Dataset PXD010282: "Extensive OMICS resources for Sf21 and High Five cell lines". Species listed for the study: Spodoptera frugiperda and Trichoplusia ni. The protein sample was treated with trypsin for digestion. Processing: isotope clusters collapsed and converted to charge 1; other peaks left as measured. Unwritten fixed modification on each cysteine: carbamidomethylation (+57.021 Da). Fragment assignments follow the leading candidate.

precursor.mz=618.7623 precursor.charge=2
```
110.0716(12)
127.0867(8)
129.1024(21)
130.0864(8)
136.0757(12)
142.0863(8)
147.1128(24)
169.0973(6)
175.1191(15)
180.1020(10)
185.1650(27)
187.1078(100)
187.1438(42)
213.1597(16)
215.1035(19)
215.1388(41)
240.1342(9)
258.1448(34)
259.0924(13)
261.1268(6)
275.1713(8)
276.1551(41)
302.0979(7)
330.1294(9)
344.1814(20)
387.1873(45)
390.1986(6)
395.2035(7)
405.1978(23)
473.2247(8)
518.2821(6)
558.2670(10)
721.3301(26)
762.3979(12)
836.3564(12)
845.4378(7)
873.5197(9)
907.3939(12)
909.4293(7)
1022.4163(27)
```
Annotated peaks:
| m/z | ion |
|---|---|
| 175.12 | y1 |
| 395.20 | y3 |
| 558.27 | y4 |
| 721.33 | y5 |
| 836.36 | y6 |
| 907.39 | y7 |
| 1022.42 | y8 |
| 215.10 | b2 |
| 330.13 | b3 |
| 187.11 | a2 |
| 302.10 | internal DAD |
| 136.08 | imm Y |
Top candidate: DVDADYYGYR
Certainty: 99%
Elemental formula: C55H73N13O20
Precursor mass error: +0.5 ppm
Share of listed intensity explained: 35%
Precursor neutral mass: 1235.510 Da